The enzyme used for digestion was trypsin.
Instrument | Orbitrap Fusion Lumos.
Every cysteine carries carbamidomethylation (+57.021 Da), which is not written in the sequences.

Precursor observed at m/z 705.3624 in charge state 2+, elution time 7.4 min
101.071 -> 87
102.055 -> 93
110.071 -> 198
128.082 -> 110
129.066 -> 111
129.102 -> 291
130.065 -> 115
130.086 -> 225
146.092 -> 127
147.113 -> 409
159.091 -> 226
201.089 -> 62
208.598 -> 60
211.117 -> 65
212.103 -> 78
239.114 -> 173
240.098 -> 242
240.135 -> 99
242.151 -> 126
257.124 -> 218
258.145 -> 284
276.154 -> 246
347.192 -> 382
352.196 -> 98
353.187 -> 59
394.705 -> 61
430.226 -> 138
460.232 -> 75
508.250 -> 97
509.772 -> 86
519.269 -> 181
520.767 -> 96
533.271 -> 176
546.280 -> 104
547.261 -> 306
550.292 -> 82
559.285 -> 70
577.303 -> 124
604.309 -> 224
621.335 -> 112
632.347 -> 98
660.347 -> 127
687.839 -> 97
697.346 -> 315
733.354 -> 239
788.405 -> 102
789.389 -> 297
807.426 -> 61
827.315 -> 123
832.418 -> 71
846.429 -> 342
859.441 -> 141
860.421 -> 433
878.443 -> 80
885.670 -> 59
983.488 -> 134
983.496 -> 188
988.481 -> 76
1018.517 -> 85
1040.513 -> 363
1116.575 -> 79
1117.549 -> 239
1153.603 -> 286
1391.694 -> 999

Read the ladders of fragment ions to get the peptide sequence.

Since the precursor at m/z 705.3624 has charge 2+, its neutral mass is 1408.710 Da.

y series read C-terminus first; origin at water plus a proton (19.018):
y1 147.113: +128.095 = K
y2 276.154: +129.041 = E
y3 347.192: +71.038 = A
y4 533.271: +186.079 = W
y5 604.309: +71.038 = A
y6 733.354: +129.045 = E
y7 846.429: +113.075 = L/I
y8 983.496: +137.067 = H
y9 1040.513: +57.017 = G
y10 1153.603: +113.090 = L/I
Step from the final y ion to the whole peptide (MH+): 256.11 = tentatively Q + Q

What the steps support is [256.11]LGHLEAWAEK; they leave the rest open. Any L could be I.

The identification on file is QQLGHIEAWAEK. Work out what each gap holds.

- QQ: calculated 256.117, observed 256.11
Calculated mass 1408.710 Da; observed 1408.710 Da.

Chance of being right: 99%
Labelled peaks: b8-NH3 860.421; y1 147.113; y3 347.192; y9 1040.513; y7 846.429; b5-NH3 547.261; b7-NH3 789.389; y1-H2O 129.102; y10 1153.603; y2-H2O 258.145; y2 276.154; b2-NH3 240.098; y6 733.354; b10-NH3 1117.549; imm W 159.091; y1-NH3 130.086; y5 604.309; b2 257.124; imm H 110.071; y8 983.496; y4 533.271; b2-H2O 239.114; b8-H2O 859.441; b8-H2O²⁺ 430.226; b6-NH3 660.347; int. QL 242.151; y10²⁺ 577.303; b5-H2O 546.280; b7-H2O 788.405; b3-H2O 352.196; y9²⁺ 520.767; imm E 102.055; a1 101.071; int. EA 201.089; b7-H2O²⁺ 394.705; b3-NH3 353.187